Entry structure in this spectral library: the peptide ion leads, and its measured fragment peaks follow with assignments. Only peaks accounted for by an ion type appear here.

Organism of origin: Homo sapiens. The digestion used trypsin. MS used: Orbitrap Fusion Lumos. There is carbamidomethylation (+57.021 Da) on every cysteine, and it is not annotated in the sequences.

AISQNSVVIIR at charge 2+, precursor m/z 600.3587
101.071 2 immonium Q
157.134 78 a2
175.120 15 y1
185.129 32 b2
188.104 2 internal SQ-CO
198.088 3 internal SQ-H2O
201.125 2 internal IS
202.083 2 internal NS
216.099 30 internal SQ
243.111 1 internal QN
271.179 3 y2-NH3
272.163 5 b3
288.205 14 y2
330.143 6 internal SQN
382.213 3 b4-H2O
400.221 3 b4
401.290 22 y3
417.176 3 internal SQNS
455.781 8 y8-H2O++
464.784 3 y8++
499.298 3 y9-H2O++
499.791 6 y9-NH3++
500.360 34 y4
508.302 3 y9++
514.266 2 b5
591.355 2 parent-H2O++
686.461 39 y6
782.489 3 y7-H2O
783.479 9 y7-NH3
800.504 80 y7
894.507 2 b9-H2O
911.535 6 y8-NH3
928.562 21 y8
997.587 5 y9-H2O
998.569 14 y9-NH3
1015.596 100 y9
Probability correct: 99%